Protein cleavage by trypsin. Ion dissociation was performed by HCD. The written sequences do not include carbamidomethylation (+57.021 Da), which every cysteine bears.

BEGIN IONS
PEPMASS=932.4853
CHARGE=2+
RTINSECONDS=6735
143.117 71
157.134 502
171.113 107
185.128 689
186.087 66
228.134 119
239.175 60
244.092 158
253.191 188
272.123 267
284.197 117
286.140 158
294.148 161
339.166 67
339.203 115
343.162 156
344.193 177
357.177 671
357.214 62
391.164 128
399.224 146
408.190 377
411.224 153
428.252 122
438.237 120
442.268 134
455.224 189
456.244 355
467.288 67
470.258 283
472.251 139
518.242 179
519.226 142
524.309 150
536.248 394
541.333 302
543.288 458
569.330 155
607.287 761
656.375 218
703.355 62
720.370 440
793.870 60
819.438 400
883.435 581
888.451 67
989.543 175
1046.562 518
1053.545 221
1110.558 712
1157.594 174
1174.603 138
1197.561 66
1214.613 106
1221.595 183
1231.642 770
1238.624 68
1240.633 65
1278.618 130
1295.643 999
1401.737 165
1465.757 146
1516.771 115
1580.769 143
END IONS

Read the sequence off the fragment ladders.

Precursor: m/z 932.4853; charge: 2+; neutral mass: 1862.956 Da.

y-ion series, C-terminus onward, starting at 19.018 (water plus a proton):
y2 294.148: +275.130 = perhaps F + Q, or K + M(+15.99) (order unknown)
y3 408.190: +114.042 = N
y4 536.248: +128.058 = Q
y5 607.287: +71.039 = A
y6 720.370: +113.083 = L/I
y7 883.435: +163.065 = Y
y9 1053.545: +170.110 = perhaps A + V, or G + L/I (order unknown)
y10 1110.558: +57.013 = G
y11 1238.624: +128.066 = Q
y12 1295.643: +57.019 = G
y14 1465.757: +170.114 = perhaps A + V, or G + L/I (order unknown)
y15 1580.769: +115.012 = D
What is left from the last y ion to MH+: 283.19 = an unresolved gap

Beginning at a proton (1.007), read the b ions from the N-terminus:
b2 185.128: +184.121 = perhaps A + L/I (order unknown)
b3 284.197: +99.069 = V
b4 399.224: +115.027 = D
b5 456.244: +57.020 = G
b6 569.330: +113.086 = L/I

Putting the steps together: <184.121>VDGLGQG<170.110>YLAQN<275.130>. This is not a full sequence. L is written for L/I.

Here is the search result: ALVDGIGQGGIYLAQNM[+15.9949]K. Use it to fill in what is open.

- AL: calculated 184.121, observed 184.121
- GI: calculated 170.106, observed 170.110
- M[+15.9949]K: calculated 275.130, observed 275.130
Calculated mass 1862.956 Da; observed 1862.956 Da.

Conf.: almost certain, 99%
Ion assignments:
- internal GI-CO, 143.117
- a(2), 157.134
- internal GI, 171.113
- b(2), 185.128
- internal GQ, 186.087
- internal GIG, 228.134
- internal VDG, 272.123
- b(3), 284.197
- internal DGI, 286.140
- y(2), 294.148
- internal DGIG, 343.162
- y(3)-CH4SO, 344.193
- y(3)-NH3, 391.164
- b(4), 399.224
- y(3), 408.190
- a(5), 428.252
- b(5)-H2O, 438.237
- b(5), 456.244
- y(4)-CH4SO, 472.251
- y(4)-H2O, 518.242
- y(4)-NH3, 519.226
- y(4), 536.248
- a(6), 541.333
- y(5)-CH4SO, 543.288
- b(6), 569.330
- y(5), 607.287
- y(6)-CH4SO, 656.375
- y(6), 720.370
- y(7)-CH4SO, 819.438
- y(7), 883.435
- y(17)-NH3^2, 888.451
- y(9)-CH4SO, 989.543
- y(10)-CH4SO, 1046.562
- y(9), 1053.545
- y(10), 1110.558
- y(11)-NH3, 1221.595
- y(12)-CH4SO, 1231.642
- y(11), 1238.624
- y(12)-NH3, 1278.618
- y(12), 1295.643
- y(14), 1465.757
- y(15)-CH4SO, 1516.771
- y(15), 1580.769